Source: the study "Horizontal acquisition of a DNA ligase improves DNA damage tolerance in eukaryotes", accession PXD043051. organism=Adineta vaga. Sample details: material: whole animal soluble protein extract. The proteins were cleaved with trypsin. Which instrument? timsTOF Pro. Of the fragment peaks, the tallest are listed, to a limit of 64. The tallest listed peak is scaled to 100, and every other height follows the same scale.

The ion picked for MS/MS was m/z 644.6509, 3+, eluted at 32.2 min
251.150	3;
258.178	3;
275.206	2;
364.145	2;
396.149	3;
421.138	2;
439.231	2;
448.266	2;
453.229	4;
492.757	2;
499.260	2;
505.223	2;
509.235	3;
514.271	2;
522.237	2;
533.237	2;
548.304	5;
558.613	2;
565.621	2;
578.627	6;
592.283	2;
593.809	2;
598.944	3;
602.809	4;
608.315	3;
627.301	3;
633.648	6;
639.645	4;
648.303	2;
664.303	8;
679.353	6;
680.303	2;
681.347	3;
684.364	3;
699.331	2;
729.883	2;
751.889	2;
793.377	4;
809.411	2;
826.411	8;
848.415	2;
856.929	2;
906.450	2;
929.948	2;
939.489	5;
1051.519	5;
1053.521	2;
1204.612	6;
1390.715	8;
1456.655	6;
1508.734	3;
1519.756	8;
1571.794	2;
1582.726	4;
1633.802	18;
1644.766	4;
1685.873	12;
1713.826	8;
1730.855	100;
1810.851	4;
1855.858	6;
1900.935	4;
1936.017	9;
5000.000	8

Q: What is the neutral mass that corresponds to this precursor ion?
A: Applying (m/z − 1.00728) × 3 yields 1930.931 Da.

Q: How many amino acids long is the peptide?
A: Peptide length = 17 residues.

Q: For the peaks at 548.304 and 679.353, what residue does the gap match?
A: Delta = 131.049; match: methionine (M) (residue mass 131.040).

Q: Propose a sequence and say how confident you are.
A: SNPNESVHQLFMDGTKK, probability 99%

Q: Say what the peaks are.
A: y2-NH3+ at 258.178, y2+ at 275.206, b4-NH3+ at 396.149, y5+ at 548.304, y10-H2O++ at 593.809, y10++ at 602.809, b11++ at 627.301, int PNESVH at 664.303, y6+ at 679.353, y7+ at 826.411, y15-H2O++ at 856.929, y8+ at 939.489, y10+ at 1204.612, y12+ at 1390.715, y13+ at 1519.756, y14+ at 1633.802, y15-NH3+ at 1713.826, y15+ at 1730.855

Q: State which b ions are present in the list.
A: b11.

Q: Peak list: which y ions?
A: y2, y5, y6, y7, y8, y10, y12, y13, y14 and y15.

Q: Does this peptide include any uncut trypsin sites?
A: The number of missed sites is 1: after K16.

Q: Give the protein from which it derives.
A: Aminopeptidase (QVE165_LOCUS40327, A0A815PLV6, Adineta steineri), residues 525 to 541 (not unique: other genes encoding it, 7).